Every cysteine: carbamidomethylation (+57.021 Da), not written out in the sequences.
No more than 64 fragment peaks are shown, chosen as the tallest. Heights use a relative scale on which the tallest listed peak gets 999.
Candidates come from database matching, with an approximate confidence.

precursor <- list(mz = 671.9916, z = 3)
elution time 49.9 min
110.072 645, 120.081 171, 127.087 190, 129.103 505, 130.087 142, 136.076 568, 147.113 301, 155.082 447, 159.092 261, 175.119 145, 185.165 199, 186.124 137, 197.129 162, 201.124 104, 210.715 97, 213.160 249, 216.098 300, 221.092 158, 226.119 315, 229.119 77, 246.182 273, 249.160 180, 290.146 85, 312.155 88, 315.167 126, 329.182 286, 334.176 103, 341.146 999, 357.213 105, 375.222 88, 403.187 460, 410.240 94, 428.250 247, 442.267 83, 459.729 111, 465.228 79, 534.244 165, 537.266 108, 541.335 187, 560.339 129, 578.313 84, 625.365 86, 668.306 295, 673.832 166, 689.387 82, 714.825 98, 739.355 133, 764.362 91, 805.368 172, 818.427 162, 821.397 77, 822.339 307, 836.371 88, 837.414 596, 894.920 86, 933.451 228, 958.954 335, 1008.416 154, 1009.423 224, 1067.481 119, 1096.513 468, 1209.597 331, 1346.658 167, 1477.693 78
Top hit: PGADPVMHLYDEEGKEVK (confidence 0.99)
Mods: none
Theoretical neutral mass: 2012.9513 Da
Share of listed intensity explained: 69%
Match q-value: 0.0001
Source protein: Glutamic acid-rich protein-like (LOC116308865, A0A6P8J654)
Protein positions: 58-75
Precursor neutral mass: 2012.953 Da
Order not fixed by the main ion series: P5-V6, G14-K15
Assigned peaks:
147.113,y1+
246.182,y2+
375.222,y3+
560.339,y5+
689.387,y6+
818.427,y7+
933.451,y8+
1096.513,y9+
1209.597,y10+
1346.658,y11+
673.832,y11++
1477.693,y12+
739.355,y12++
837.414,y14++
894.920,y15++
958.954,y17++
155.082,b2+
226.119,b3+
341.146,b4+
537.266,b6+
668.306,b7+
805.368,b8+
403.187,b8++
459.729,b9++
129.103,y1-H2O+
130.087,y1-NH3+
357.213,y3-H2O+
127.087,a2+
186.124,internal GK
197.129,internal PV
201.124,internal EV-CO
229.119,internal EV
312.155,internal DPV
315.167,internal EGK
465.228,internal PVMH
578.313,internal PVMHL
110.072,immonium H
136.076,immonium Y

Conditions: In terms of species, the sample is from Actinia fragacea. Recorded for this sample: extract: SDT buffer protein extract, trypsin digest. The proteins underwent trypsin digestion. Spectra were recorded on Q Exactive HF using HCD fragmentation.